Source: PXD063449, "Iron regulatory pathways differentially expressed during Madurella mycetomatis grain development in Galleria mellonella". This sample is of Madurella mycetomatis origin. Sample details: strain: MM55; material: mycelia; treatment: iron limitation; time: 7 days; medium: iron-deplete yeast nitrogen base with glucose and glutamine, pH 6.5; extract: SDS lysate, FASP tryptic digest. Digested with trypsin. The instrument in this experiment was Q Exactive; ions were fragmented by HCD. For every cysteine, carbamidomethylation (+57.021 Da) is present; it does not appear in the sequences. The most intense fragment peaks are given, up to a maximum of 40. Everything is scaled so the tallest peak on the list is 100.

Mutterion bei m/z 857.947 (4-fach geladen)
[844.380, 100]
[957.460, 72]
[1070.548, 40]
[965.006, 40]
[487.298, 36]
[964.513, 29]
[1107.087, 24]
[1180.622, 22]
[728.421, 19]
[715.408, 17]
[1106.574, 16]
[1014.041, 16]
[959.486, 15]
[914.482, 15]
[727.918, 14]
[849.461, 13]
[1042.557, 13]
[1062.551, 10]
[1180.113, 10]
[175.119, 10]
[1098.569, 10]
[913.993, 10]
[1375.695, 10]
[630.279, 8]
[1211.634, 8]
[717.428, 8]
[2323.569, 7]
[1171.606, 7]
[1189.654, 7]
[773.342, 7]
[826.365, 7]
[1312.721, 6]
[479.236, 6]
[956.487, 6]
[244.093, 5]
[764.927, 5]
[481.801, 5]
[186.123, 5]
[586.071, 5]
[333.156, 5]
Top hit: AGDRTEVDLIFANVTEQDILLREDLDQLAR
Confidence in the match: 99%
Lower-ranked matches: none
Modifications: none; Molecular formula: C147H242N42O52; Intensity explained: 81%; Protein: NADH-cytochrome b5 reductase (MMYC01_205083, A0A175W3S3); Position in protein: 200-229; Precursor neutral mass: 3427.759 Da; Order not fixed by the main ion series: A1-D3, R4-E6, V7-D8, A12-N13, Q17-D18, I19-R22, E23-D24, L25-D26, Q27-A29
Explained peaks:
- b8, 844.380
- b9, 957.460
- b10, 1070.548
- y16++ isotope, 965.006
- y4, 487.298
- y16++, 964.513
- y20++ isotope, 1180.622
- y12++ isotope, 728.421
- y6, 715.408
- y19++, 1106.574
- y17++, 1014.041
- y8, 959.486
- y12++, 727.918
- y14++, 849.461
- a10, 1042.557
- y20++, 1180.113
- y1, 175.119
- y15++, 913.993
- b6, 630.279
- y10-NH3, 1211.634
- y20-NH3++, 1171.606
- b8-H2O, 826.365
- b9++, 479.236
- b3, 244.093
- int FAN, 333.156